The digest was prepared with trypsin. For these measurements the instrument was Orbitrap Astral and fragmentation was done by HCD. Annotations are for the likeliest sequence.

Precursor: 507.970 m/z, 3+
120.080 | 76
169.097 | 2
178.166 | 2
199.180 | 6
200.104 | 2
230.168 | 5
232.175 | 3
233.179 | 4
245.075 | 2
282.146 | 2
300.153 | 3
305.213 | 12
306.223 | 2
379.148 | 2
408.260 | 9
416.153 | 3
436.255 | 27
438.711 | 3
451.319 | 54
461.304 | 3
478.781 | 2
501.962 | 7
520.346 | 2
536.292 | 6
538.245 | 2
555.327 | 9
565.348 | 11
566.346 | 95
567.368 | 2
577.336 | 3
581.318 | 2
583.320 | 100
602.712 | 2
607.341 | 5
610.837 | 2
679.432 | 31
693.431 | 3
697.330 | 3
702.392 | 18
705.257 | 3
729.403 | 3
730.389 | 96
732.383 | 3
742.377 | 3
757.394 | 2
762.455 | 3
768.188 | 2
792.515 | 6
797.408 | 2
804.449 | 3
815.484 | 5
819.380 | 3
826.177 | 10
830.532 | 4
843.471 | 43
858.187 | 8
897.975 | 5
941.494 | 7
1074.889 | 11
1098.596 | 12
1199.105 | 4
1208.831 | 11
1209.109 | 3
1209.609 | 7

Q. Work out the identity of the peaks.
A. 120.080 [F immonium] | 305.213 [cleaved tag] | 408.260 [a1] | 436.255 [b1] | 451.319 [y1] | 501.962 [prec-18^3] | 555.327 [a2] | 566.346 [y2] | 583.320 [b2] | 679.432 [y3] | 702.392 [a3] | 730.389 [b3] | 792.515 [y4] | 815.484 [a4] | 843.471 [b4]

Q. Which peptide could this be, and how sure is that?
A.
1. [+304.2071]-MFFLIDK[+304.2071]	99%

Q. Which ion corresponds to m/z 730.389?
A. Assignment for m/z 730.389: b3, i.e. the first 3 residues (MFF), charge 1+.

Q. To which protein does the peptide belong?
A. Interferon-induced GTP-binding protein Mx1 (MX1, P20591), residues 372 to 378.

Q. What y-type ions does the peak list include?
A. y1, y2, y3 and y4.